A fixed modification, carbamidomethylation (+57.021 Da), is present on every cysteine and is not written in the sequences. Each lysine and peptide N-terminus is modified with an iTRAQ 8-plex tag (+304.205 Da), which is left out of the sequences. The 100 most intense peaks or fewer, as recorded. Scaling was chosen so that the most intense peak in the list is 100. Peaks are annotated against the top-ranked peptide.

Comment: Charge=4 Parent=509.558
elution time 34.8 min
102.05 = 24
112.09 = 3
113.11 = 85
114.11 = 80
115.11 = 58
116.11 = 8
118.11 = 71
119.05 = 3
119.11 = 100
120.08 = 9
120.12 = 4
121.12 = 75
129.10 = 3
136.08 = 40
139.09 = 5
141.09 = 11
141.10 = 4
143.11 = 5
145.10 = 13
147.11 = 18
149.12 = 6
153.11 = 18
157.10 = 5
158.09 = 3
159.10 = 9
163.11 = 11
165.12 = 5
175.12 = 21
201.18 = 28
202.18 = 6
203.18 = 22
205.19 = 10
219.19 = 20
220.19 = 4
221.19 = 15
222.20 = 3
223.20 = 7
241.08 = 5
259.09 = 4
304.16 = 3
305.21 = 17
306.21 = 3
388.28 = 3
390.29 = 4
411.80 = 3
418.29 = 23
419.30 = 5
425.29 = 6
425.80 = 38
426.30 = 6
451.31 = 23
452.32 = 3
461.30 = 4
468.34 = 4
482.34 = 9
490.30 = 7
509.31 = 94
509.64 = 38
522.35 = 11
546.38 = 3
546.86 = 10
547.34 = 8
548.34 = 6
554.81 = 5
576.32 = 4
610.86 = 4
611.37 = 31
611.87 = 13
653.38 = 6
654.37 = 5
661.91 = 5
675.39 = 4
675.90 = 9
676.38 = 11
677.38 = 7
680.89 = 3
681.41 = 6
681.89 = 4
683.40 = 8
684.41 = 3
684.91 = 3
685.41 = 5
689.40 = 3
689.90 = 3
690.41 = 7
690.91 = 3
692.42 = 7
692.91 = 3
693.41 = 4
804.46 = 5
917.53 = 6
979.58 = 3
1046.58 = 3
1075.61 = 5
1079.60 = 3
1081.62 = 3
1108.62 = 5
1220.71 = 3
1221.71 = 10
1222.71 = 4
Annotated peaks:
- 451.31: y1+ +K
- 522.35: y2+ +A
- 685.41: y3+ +Y
- 418.29: b1+ +I
- 425.80: b2++ +K
- 482.34: b3++ +I
- 546.86: b4++ +E
- 675.90: b6++ +EE
- 390.29: a1+
- 102.05: immonium E
- 136.08: immonium Y
- 305.21: intact tag
- 113.11: reporter
- 114.11: reporter
- 115.11: reporter
- 116.11: reporter
- 118.11: reporter
- 119.11: reporter
- 120.12: reporter
- 121.12: reporter
- 306.21: intact tag isotope
- 419.30: b1+ isotope
- 426.30: b2++ isotope
- 452.32: y1+ isotope
Candidate: IKIEEEYAK
Match confidence: high, 99%
Alternatives: none found
Molecular formula: C72[13C]21H155N20[15N]3O26 | Monoisotopic mass: 2034.2129 Da | Share of listed intensity explained: 52% | Bonds covered: 7 of 8 | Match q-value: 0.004 | Organism: Capra hircus | Neutral mass: 2034.203 Da | Order not fixed by the main ion series: none

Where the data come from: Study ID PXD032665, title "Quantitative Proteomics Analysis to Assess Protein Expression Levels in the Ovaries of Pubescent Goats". Species: Capra hircus. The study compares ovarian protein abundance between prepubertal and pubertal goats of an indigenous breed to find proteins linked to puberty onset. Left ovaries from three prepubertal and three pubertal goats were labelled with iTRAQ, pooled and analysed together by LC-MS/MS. Sample conditions: strain: Anhui white goat; material: ovary; itraq mix: prepubertal and pubertal ovaries. The digestion used trypsin. Measured on Q Exactive HF.